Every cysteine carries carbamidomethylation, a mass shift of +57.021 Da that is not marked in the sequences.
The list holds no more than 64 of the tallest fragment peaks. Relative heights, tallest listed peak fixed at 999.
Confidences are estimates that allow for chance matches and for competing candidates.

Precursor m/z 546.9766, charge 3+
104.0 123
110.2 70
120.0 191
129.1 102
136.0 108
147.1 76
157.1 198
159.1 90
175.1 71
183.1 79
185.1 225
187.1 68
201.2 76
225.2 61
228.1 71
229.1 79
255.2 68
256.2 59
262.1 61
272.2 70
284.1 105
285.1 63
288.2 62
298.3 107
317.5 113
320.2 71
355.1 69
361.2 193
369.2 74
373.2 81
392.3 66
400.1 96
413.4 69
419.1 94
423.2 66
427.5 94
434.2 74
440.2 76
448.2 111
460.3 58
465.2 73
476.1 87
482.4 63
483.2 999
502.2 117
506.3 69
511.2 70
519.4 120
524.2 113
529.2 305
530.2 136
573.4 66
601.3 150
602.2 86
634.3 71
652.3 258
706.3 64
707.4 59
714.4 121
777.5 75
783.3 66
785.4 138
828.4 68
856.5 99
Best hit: LAIALAQ[+0.9840]EGGIGFIHK
Chance of being right: 85%
Other contenders: LAIALAQEGGIGFIHK via the M+1 peak (prob. 5%)
Deamidation and a 13C precursor both add about 1 Da.
Backbone bonds with an ion: 9 of 15
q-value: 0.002
Precursor neutral mass: 1637.908 Da
Ion assignments for the first candidate:
| m/z | ion |
|---|---|
| 147.1 | y(1) |
| 284.1 | y(2) |
| 601.3 | y(5) |
| 714.4 | y(6) |
| 828.4 | y(8) |
| 448.2 | y(13)+++ |
| 185.1 | b(2) |
| 298.3 | b(3) |
| 369.2 | b(4) |
| 482.4 | b(5) |
| 129.1 | y(1)-H2O |
| 157.1 | a(2) |
| 120.0 | F immonium |

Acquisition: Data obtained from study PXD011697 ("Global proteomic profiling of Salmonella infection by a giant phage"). Species of origin: Salmonella phage SPN3US. Protease: trypsin. Instrument = Orbitrap Fusion Lumos. Fragments were measured at unit resolution, so match them within 0.5 m/z.